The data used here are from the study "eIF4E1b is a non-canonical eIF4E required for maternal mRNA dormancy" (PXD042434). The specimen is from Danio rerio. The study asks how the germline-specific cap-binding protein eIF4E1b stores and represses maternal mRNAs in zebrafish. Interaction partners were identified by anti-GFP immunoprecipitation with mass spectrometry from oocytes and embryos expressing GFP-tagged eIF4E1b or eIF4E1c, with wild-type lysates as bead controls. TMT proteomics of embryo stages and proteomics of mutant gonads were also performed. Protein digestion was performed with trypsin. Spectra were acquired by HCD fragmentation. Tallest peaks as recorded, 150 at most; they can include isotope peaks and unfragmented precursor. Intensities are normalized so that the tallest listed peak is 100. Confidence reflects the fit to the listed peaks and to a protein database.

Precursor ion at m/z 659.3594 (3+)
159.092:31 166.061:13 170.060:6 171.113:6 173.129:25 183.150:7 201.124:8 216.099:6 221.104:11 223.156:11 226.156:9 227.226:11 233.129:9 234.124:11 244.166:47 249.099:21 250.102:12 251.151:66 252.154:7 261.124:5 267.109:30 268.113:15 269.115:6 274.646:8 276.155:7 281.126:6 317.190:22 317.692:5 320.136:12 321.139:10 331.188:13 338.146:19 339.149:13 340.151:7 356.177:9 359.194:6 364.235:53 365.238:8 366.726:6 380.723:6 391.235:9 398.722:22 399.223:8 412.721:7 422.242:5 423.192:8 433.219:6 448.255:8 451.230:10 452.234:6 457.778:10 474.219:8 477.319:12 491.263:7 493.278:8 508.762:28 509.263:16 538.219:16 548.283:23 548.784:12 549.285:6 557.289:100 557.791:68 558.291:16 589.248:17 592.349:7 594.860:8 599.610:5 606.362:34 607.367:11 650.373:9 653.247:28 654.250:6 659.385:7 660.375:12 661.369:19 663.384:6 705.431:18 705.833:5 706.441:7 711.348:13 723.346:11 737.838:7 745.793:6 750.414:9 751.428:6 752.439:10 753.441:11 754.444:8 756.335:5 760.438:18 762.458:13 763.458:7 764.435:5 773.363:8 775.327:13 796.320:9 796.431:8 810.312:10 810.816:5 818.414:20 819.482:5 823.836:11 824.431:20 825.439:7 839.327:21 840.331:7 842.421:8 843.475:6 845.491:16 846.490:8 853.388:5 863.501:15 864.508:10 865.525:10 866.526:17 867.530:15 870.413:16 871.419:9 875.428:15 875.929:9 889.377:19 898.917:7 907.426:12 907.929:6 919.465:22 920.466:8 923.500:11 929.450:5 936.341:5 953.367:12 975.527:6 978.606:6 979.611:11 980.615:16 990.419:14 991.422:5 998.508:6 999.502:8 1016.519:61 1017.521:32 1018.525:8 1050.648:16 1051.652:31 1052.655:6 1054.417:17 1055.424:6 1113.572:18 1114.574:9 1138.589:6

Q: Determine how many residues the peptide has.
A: The peptide has 18 residues.

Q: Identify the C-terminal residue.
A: Lysine, i.e. K.

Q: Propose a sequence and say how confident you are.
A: LHIIEVGTPPTGNQQFPK (prob. 99%)

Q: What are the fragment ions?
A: a2 at 223.16; y2-H2O at 226.16; y2 at 244.17; b2 at 251.15; b2 13C at 252.15; b3 at 364.24; b3 13C at 365.24; y3 at 391.24; internal IEVG at 399.22; y8-H2O++ at 451.23; b4 at 477.32; internal HIIE at 493.28; y9++ at 508.76; y9++ 13C at 509.26; y10-H2O++ at 548.28; y10-H2O++ 13C at 548.78; y10-H2O++ 13C2 at 549.29; y10++ at 557.29; y10++ 13C at 557.79; y10++ 13C2 at 558.29; b5 at 606.36; b5 13C at 607.37; b6 at 705.43; b6 13C at 706.44; b7 at 762.46; b7 13C at 763.46; y7 at 818.41; b8-H2O at 845.49; b8-H2O 13C at 846.49; b8 at 863.50; b8 13C at 864.51; y8 at 919.47; y8 13C at 920.47; y9-H2O at 998.51; y9 at 1016.52; y9 13C at 1017.52; y9 13C2 at 1018.53; y10 at 1113.57; y10 13C at 1114.57
Apparently also in the isolation window: YPIEHGIITNWDDM[Oxidation]EK (3+), giving b2 at 261.12; y2 at 276.16; y3 at 423.19; y4 at 538.22; y5 at 653.25; y6 at 839.33; b8 at 923.50; y7 at 953.37; y8 at 1054.42; b10 at 1138.59